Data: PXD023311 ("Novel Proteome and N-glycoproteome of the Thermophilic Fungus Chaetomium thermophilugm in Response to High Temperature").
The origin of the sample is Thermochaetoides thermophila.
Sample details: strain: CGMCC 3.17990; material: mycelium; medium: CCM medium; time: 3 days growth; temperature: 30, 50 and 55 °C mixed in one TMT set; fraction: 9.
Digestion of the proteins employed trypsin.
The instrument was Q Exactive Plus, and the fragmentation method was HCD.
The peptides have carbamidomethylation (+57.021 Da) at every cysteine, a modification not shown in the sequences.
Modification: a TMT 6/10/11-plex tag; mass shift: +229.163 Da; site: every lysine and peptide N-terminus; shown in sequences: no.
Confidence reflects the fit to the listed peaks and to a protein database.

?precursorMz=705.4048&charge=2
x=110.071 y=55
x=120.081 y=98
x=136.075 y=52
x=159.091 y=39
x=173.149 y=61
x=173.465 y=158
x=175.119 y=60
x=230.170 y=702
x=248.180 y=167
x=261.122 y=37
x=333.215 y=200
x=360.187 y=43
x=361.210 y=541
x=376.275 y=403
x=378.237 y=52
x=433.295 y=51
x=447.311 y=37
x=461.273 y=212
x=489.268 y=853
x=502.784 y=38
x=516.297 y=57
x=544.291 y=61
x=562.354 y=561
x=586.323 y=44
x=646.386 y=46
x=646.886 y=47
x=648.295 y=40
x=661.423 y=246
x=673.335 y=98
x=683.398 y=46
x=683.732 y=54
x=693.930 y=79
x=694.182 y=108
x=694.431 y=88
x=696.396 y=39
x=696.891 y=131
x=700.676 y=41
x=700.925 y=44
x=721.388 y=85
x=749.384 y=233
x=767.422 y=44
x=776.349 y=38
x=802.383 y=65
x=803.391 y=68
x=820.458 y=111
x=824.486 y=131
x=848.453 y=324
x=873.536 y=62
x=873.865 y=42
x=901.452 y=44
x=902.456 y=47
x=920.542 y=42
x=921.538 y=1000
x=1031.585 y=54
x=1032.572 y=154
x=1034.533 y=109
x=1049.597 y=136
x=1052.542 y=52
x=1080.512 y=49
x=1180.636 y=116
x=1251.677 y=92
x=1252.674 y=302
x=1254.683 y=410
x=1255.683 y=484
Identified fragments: 376.275 (y1) | 562.354 (y2) | 661.423 (y3) | 824.486 (y4) | 921.538 (y5) | 461.273 (y5^2) | 1049.597 (y6) | 361.210 (b1) | 489.268 (b2) | 586.323 (b3) | 749.384 (b4) | 848.453 (b5) | 1034.533 (b6) | 1032.572 (y6-17) | 333.215 (a1) | 721.388 (a4) | 820.458 (a5) | 696.396 (precursor-18^2) | 696.891 (precursor-17^2) | 261.122 (int PY) | 136.075 (imm. Y) | 159.091 (imm. W) | 230.170 (tag ion)
Best candidate: MQPYVWK (99%)
Mods: only the fixed ones
Elemental formula: C62[13C]8H106N12[15N]2O14S
Monoisotopic mass: 1408.7943 Da
Matched intensity: 64%
Bonds covered: 6 of 6
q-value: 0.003
Measured neutral mass: 1408.795 Da
Order not shown by the fragments: none